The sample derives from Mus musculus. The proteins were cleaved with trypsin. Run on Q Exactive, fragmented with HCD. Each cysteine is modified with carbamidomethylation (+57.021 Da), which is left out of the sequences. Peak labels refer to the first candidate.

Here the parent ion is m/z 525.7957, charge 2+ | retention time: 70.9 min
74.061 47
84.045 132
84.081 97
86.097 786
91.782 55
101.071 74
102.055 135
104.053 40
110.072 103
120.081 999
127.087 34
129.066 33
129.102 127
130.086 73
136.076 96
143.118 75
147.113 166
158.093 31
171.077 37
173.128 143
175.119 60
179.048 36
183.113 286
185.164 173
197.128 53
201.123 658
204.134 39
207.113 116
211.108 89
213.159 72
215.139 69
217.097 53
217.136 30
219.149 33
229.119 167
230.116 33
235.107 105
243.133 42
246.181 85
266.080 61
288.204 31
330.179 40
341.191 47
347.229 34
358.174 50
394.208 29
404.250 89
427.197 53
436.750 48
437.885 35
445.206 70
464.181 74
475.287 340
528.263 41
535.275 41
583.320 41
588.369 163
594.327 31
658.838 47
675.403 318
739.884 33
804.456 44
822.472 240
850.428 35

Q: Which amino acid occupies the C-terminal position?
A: K (lysine).

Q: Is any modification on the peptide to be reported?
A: No, none.

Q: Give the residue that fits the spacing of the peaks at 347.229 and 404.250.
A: The peaks are 57.021 apart, matching glycine (G) with residue mass 57.021.

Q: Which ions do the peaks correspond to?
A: 147.113 y1 | 246.181 y2 | 347.229 y3 | 404.250 y4 | 475.287 y5 | 588.369 y6 | 675.403 y7 | 822.472 y8 | 229.119 b2 | 129.102 y1-H2O | 130.086 y1-NH3 | 804.456 y8-H2O | 211.108 b2-H2O | 358.174 b3-H2O | 445.206 b4-H2O | 102.055 a1 | 201.123 a2 | 101.071 internal AG-CO | 129.066 internal AG | 207.113 internal FS-CO | 217.097 internal FS-H2O | 230.116 internal AGT | 235.107 internal FS | 74.061 imm(T) | 84.045 imm(E-H2O) | 84.081 imm(K-NH3) | 86.097 imm(L/I) | 120.081 imm(F)

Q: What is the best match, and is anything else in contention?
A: EVFSIAGTVK
Confidence: 0.99